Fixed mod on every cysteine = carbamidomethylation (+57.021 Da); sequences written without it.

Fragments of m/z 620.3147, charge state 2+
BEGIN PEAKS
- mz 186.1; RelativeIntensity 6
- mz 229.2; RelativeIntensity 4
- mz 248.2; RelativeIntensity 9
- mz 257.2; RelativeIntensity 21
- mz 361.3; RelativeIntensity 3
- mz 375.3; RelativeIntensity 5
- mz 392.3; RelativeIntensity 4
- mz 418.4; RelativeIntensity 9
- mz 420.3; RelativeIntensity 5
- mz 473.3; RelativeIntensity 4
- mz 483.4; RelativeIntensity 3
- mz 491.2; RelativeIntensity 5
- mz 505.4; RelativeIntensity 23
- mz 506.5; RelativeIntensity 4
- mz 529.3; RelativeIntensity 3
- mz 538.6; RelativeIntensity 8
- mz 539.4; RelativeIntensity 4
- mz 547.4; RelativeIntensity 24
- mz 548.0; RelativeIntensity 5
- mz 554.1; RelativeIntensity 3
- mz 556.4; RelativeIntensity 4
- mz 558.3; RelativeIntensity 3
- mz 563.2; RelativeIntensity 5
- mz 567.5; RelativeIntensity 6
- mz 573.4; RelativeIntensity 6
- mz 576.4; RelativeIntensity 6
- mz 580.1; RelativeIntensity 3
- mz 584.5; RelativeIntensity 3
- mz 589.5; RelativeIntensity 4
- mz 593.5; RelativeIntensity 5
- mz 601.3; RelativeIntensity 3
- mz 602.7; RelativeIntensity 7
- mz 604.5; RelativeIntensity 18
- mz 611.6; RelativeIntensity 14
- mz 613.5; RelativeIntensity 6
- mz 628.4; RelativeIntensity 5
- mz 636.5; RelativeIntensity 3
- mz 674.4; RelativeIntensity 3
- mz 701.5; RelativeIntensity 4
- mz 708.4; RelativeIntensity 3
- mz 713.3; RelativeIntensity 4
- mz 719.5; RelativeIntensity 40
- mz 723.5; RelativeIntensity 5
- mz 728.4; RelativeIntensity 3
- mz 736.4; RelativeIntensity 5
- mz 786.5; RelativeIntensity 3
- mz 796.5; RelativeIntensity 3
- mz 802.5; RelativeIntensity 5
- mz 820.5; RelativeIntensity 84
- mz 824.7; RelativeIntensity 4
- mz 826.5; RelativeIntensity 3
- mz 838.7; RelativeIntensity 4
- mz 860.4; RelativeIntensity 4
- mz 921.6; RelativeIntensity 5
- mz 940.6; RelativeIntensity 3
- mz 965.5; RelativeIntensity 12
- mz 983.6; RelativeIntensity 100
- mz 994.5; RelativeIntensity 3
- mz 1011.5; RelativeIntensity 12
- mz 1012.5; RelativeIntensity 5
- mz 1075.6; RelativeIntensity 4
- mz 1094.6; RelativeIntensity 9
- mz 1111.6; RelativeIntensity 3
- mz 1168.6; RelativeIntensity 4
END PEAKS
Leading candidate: AGQYTDVSGITK - confident
Intensity explained: 69%; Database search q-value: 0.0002; Neutral mass: 1238.615 Da
Interpreted peaks:
229.2 → a3
248.2 → y2
257.2 → b3
361.3 → y3
392.3 → a4
418.4 → y4
420.3 → b4
505.4 → y5
506.5 → y5 isotope
547.4 → y10-H2O++
556.4 → y10++
604.5 → y6
611.6 → precursor-H2O++
701.5 → y7-H2O
719.5 → y7
802.5 → y8-H2O
820.5 → y8
965.5 → y9-H2O
983.6 → y9
1075.6 → b11-H2O
1094.6 → y10-NH3
1111.6 → y10
1168.6 → y11

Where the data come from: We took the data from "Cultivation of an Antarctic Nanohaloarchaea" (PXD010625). The sample: run type: fraction series; organism: Candidatus Nanohaloarchaeum antarcticus with Halorubrum lacusprofundi (enrichment co-culture); material: cells (whole cell protein extract); extract: SDS-PAGE gel slice, in-gel trypsin digest; fraction: gel slice 52-95 kDa. Enzymatic digestion was performed using trypsin. What were the spectra measured on? Orbitrap Fusion Lumos. Expect fragment mass errors of up to 0.5 m/z.